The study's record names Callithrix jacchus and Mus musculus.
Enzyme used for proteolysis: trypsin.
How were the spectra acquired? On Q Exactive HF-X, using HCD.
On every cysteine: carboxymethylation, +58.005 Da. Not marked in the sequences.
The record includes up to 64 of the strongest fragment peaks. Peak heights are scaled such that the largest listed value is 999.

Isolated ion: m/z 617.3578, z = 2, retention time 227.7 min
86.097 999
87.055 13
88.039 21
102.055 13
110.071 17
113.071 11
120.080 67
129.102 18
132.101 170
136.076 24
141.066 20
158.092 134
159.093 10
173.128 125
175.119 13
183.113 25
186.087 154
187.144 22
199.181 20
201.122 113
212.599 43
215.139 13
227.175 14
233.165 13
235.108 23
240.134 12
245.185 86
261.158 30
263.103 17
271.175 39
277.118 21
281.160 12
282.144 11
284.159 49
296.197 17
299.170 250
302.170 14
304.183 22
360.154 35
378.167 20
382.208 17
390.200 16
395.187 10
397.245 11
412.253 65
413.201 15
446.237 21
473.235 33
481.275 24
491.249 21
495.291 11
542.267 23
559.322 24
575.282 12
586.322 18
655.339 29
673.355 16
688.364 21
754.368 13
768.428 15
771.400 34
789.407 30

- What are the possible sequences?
  NAILFETISLI, 0.99

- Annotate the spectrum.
  86.10,immonium L/I
299.17,b_3
132.10,y_1
186.09,b_2
158.09,a_2
173.13,int(IS-CO)
201.12,int(IS)
245.19,y_2
120.08,immonium F
412.25,b_4
284.16,int(TIS-H2O)
271.18,a_3
360.15,int(FET-H2O)
771.40,b_7-H2O
789.41,b_7
261.16,int(LF)
183.11,int(IS-H2O)
559.32,b_5
187.14,int(TI-CO)
491.25,int(LFET)
277.12,int(FE)
688.36,b_6
378.17,int(FET)
390.20,int(LFE)
227.18,y_2-H2O
302.17,int(TIS)
87.06,a_1
233.17,int(LF-CO)
215.14,int(TI)
102.06,immonium E
281.16,b_3-H2O
282.14,b_3-NH3

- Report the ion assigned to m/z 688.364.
  Identity of m/z 688.364: b_6 - the first 6 residues (NAILFE), charge 1+.

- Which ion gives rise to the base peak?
  The ion immonium L/I gives the peak at m/z 86.097; it corresponds to the immonium ion of leucine or isoleucine.

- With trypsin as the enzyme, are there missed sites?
  No, none.

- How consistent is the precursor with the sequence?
  Error -0.5 ppm vs. calculated m/z 617.3581.